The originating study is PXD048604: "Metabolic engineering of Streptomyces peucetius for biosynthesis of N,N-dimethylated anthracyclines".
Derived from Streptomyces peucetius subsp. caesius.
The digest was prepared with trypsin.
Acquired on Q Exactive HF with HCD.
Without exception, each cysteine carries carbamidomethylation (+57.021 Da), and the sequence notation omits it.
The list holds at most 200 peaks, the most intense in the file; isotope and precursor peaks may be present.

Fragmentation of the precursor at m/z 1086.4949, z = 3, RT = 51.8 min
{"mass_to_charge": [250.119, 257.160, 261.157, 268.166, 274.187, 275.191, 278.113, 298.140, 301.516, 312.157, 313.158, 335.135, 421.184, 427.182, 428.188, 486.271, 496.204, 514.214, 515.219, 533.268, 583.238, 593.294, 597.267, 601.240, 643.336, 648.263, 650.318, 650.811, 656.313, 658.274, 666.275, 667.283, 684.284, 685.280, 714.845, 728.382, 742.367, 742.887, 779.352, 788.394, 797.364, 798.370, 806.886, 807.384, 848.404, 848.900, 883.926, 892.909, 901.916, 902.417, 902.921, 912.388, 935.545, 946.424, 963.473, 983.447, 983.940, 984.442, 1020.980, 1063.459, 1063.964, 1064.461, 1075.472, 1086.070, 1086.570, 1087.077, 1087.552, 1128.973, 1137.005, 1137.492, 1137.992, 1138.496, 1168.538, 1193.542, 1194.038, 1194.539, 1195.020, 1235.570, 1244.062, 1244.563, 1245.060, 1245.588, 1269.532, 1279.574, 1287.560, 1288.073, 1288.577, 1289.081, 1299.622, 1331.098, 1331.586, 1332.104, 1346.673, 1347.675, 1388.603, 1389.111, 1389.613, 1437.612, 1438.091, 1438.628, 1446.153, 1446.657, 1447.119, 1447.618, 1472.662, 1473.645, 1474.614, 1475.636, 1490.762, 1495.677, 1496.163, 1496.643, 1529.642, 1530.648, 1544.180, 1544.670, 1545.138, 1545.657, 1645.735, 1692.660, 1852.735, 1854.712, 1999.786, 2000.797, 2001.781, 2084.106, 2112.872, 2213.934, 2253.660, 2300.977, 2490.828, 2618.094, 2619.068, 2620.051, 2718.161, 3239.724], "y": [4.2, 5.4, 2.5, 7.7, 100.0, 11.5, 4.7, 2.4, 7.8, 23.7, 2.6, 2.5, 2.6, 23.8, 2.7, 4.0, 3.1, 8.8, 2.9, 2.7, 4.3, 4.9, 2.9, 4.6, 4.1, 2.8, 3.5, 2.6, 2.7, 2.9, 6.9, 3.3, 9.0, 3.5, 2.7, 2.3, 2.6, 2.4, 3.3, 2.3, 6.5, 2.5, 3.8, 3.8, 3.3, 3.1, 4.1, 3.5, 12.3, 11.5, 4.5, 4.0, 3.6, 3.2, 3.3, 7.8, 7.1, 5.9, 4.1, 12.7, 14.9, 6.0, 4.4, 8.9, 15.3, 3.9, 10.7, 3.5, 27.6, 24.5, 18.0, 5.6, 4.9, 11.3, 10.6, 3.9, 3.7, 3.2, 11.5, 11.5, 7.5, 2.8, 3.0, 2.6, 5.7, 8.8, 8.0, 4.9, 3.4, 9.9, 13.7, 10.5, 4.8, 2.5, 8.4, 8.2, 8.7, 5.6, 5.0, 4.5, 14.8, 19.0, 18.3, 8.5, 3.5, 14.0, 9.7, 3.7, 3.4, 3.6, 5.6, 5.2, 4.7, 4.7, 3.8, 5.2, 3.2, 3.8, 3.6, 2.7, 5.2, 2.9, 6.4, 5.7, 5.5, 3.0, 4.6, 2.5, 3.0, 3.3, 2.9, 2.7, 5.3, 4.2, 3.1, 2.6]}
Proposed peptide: GLPVDDSSTIFCYPNYENPANTCRPDVR - 0.99
Cleavages seen: 15 of 27 | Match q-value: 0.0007 | Cleavage: one end was not made by the enzyme | Order taken from the database: G1-L2, V4-D5, P14-Y16, P19-R24, P25-D26, V27-R28
Interpreted peaks:
- 274.187: y2 +VR
- 486.271: y4 +PD
- 593.294: y10(2+)
- 1299.622: y11 +N
- 650.318: y11(2+)
- 714.845: y12(2+) +E
- 901.916: y15(2+) +PNY
- 983.447: y16(2+) +Y
- 1063.459: y17(2+) +C
- 1137.005: y18(2+) +F
- 1193.542: y19(2+) +I
- 1244.062: y20(2+) +T
- 1331.098: y22(2+) +SS
- 1388.603: y23(2+) +D
- 1495.677: y25(2+) +VD
- 1544.180: y26(2+) +P
- 268.166: b3 +GLP
- 257.160: y2-NH3
- 1168.538: y10-NH3
- 892.909: y15-H2O(2+)
- 250.119: internal-NY-CO
- 278.113: internal-NY
- 312.157: internal-PVD
- 427.182: internal-PVDD
- 514.214: internal-PVDDS
- 275.191: y2 13C
- 313.158: internal-PVD 13C
- 428.188: internal-PVDD 13C
- 515.219: internal-PVDDS 13C
- 902.417: y15(2+) 13C
- 902.921: y15(2+) 13C2
- 983.940: y16(2+) 13C
- 984.442: y16(2+) 13C2
- 1063.964: y17(2+) 13C
- 1064.461: y17(2+) 13C2
- 1194.038: y19(2+) 13C
- 1194.539: y19(2+) 13C2
- 1244.563: y20(2+) 13C
- 1245.060: y20(2+) 13C2
- 1389.111: y23(2+) 13C
- 1389.613: y23(2+) 13C2
- 1544.670: y26(2+) 13C